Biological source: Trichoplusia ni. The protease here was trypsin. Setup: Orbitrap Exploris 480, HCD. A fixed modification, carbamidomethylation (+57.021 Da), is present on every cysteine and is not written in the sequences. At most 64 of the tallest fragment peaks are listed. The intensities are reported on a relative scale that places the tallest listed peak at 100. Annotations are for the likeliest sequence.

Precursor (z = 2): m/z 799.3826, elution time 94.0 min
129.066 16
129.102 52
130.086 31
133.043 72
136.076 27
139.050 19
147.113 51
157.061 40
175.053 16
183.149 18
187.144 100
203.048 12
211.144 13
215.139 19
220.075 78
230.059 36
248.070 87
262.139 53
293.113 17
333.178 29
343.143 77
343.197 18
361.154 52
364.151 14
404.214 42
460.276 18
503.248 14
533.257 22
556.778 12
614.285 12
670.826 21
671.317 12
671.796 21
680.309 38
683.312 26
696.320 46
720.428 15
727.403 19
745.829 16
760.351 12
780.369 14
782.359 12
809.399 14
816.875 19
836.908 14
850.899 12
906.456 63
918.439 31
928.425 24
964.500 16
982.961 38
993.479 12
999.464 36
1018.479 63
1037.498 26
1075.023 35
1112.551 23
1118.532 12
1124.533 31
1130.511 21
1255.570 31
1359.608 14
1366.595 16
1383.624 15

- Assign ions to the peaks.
  147.113 y1, 460.276 y4, 720.428 y6, 964.500 y8, 1124.533 y9, 1255.570 y10, 1383.624 y11, 215.139 b2, 343.197 b3, 129.102 y1-H2O, 130.086 y1-NH3, 1366.595 y11-NH3, 683.312 y11-H2O 2+, 187.144 a2, 133.043 imm(C(cam))

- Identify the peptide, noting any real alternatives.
  TIQMCDEFIEAIK
Confidence: high, 99%

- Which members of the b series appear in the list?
  b2 and b3.

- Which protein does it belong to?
  E3 SUMO-protein ligase RanBP2-like (LOC113492734, A0A7E5VD10), residues 1647 to 1659.

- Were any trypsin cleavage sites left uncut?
  Zero missed sites.